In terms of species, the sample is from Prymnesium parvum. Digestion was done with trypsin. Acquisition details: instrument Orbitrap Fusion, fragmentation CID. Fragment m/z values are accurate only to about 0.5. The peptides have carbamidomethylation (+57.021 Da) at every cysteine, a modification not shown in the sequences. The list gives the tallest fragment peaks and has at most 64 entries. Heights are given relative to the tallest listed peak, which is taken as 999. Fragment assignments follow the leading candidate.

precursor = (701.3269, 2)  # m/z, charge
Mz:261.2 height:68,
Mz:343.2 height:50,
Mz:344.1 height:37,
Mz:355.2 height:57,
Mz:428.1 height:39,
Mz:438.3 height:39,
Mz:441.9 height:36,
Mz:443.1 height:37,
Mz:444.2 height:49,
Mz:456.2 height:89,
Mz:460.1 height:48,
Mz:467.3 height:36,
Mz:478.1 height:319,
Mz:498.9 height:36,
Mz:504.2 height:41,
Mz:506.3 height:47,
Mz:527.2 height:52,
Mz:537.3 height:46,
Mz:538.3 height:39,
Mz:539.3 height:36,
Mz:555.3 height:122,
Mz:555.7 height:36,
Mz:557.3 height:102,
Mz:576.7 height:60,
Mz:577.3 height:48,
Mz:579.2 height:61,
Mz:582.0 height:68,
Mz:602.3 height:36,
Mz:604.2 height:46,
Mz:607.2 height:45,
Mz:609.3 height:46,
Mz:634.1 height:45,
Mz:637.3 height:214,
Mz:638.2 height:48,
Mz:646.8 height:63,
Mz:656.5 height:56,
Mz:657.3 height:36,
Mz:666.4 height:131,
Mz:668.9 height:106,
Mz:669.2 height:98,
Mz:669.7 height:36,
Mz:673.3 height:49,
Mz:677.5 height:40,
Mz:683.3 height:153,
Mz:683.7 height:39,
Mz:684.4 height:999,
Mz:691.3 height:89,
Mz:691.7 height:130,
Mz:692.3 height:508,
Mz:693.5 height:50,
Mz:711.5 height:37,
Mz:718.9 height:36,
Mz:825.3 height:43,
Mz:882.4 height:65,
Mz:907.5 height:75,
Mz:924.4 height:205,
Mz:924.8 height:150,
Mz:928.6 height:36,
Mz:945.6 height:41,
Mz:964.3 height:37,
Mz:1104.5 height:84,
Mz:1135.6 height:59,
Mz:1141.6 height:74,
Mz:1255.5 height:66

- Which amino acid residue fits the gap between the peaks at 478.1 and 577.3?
  For a gap of 99.2, the match is valine (V), with residue mass 99.1.

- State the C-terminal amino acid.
  Q = glutamine.

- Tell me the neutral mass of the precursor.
  Applying (m/z − 1.00728) × 2 yields 1400.639 Da.

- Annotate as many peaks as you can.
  {"y3 +GGQ": 261.2, "y5 +GC": 478.1, "y6 +V": 577.3, "y8 +GG": 691.3, "y13": 1104.5, "b4": 355.2, "b8": 711.5, "b10 +GG": 825.3, "b11 +V": 924.4, "b13 +GC": 1141.6, "b11-17": 907.5, "a7": 555.3, "prec-18(2+)": 692.3}

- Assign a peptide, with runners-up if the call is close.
  ILAGGNGQGGVGCGGQ
How sure: almost certain, 99%
Close rivals: none